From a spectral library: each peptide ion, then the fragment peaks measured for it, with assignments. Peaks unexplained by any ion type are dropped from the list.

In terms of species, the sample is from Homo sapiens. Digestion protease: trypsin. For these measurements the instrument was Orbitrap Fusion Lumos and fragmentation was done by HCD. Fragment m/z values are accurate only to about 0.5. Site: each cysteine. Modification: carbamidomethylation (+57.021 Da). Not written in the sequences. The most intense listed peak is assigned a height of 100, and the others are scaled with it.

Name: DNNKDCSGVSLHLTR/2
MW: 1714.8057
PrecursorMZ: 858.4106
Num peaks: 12
258.1 17 y2-H2O
276.3 15 y2
389.3 14 y3
413.2 32 y7++
526.4 15 y4
686.8 15 y12++
726.4 16 y6
849.2 100 precursor-H2O++
969.5 14 y9
1129.5 18 y10
1244.6 23 y11
1245.6 18 y11 iso1
Assignment confidence: 0.98